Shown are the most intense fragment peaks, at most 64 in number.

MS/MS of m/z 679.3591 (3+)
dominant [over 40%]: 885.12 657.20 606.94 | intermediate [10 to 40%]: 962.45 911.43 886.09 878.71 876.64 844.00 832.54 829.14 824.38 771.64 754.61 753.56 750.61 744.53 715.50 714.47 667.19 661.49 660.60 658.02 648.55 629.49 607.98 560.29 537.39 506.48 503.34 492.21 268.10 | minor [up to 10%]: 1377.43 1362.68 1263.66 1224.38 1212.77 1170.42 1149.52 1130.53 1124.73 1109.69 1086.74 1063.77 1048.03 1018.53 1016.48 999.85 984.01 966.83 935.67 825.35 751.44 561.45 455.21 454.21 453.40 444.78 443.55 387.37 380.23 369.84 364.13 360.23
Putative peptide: GSK(+8)VDIDTPQVDVHGPDLK(+8) (0.99)
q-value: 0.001
Fragment assignments: b17++ at 885.12, y12++ at 657.20, y11++ at 606.94, y18+++ at 660.60, y15++ at 829.14, y16++ at 878.71, b14++ at 750.61, y14++ at 771.64, b8 at 824.38, y2 at 268.10, y5 at 537.39, b8 iso1 at 825.35, y8++ at 444.78, b4 at 380.23, b11-H2O at 1130.53, b13 at 1362.68, b12 at 1263.66, y7++ at 387.37

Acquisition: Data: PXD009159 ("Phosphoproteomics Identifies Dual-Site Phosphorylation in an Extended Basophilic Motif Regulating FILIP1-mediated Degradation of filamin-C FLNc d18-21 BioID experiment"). The origin of the sample is Mus musculus. Recorded for this sample: strain: C2; material: myotubes; treatment: electrical pulse stimulation 4 h; time: differentiation day 4; extract: streptavidin pull-down of biotinylated proteins; mixed conditions: BirA* control, BirA*-FLNc d18-21 with biotin, BirA*-FLNc d18-21 without biotin. Digest: trypsin. Mass spectrometer: LTQ Orbitrap Elite. Fragments were measured at unit resolution, so match them within 0.5 m/z.